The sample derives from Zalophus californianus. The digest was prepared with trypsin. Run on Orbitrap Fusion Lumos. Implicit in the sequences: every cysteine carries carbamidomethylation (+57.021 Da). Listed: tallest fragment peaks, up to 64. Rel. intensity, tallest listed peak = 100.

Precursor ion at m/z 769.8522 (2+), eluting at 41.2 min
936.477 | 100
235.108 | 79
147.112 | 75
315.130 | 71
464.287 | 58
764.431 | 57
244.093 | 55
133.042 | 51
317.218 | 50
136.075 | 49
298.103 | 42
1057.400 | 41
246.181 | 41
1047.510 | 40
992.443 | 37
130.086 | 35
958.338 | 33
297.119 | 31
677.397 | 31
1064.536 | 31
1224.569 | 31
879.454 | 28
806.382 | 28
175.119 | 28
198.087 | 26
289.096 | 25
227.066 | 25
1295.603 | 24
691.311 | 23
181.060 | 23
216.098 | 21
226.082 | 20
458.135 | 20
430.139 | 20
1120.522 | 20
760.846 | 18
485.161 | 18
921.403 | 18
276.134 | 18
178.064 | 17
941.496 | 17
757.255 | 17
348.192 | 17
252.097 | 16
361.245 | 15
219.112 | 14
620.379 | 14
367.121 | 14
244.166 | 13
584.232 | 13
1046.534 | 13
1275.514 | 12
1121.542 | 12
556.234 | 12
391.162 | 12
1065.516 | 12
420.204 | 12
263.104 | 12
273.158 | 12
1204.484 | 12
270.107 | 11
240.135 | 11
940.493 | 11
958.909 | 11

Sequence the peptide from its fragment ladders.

From precursor m/z 769.8522 and charge 2+, the neutral mass comes to 1537.690 Da.

The y series goes from the C-terminus, and its starting value is water plus a proton (19.018):
y1 147.112: +128.094 = K
y2 246.181: +99.069 = V
y3 317.218: +71.037 = A
y4 464.287: +147.069 = F
y ion 620.379: +156.092 = perhaps R, or G + V (order unknown)
y ion 677.397: +57.018 = G
y ion 764.431: +87.034 = S
y ion 879.454: +115.023 = D
y ion 936.477: +57.023 = G
y ion 1064.536: +128.059 = Q
y ion 1224.569: +160.033 = C(+57.02)
y ion 1295.603: +71.034 = A
Gap between the last y ion and the whole peptide (MH+): 243.09 = perhaps D + Q, or E + N, or G + W (order unknown)

b fragments, read from the N-terminus, starting with one proton (1.007):
b2 244.093: +243.086 = perhaps D + Q, or E + N, or G + W (order unknown)
b3 315.130: +71.037 = A

Reading, N- to C-terminus: {243.086}ACQGDSG{156.092}FAVK (unresolved stretches are given as masses).

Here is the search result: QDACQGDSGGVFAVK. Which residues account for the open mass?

243.086 = QD (calculated 243.086)
156.092 = GV (calculated 156.090)
Total: 1537.683 Da calculated, 1537.690 Da from the precursor.

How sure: near certain
Matched peaks:
m/z 130.086: y_1-NH3
m/z 133.042: C(cam) immonium
m/z 147.112: y_1
m/z 216.098: a_2
m/z 219.112: int. FA
m/z 226.082: b_2-H2O
m/z 227.066: b_2-NH3
m/z 244.093: b_2
m/z 246.181: y_2
m/z 289.096: int. CQ
m/z 297.119: b_3-H2O
m/z 298.103: b_3-NH3
m/z 315.130: b_3
m/z 317.218: y_3
m/z 458.135: b_4-NH3
m/z 464.287: y_4
m/z 620.379: y_6
m/z 677.397: y_7
m/z 757.255: b_7-H2O
m/z 760.846: precursor-H2O(2+)
m/z 764.431: y_8
m/z 879.454: y_9
m/z 936.477: y_10
m/z 958.338: b_10-H2O
m/z 1046.534: y_11-H2O
m/z 1047.510: y_11-NH3
m/z 1057.400: b_11-H2O
m/z 1064.536: y_11
m/z 1224.569: y_12
m/z 1275.514: b_13-H2O
m/z 1295.603: y_13
Probably co-isolated: DFQYNEEEMKADKEEMNR, 3+, precursor 769.33. Ions: y_1 175.119, b_2 263.104, b_3 391.162, y_3 420.204, y_6 806.382, y_7 921.403, y_8 992.443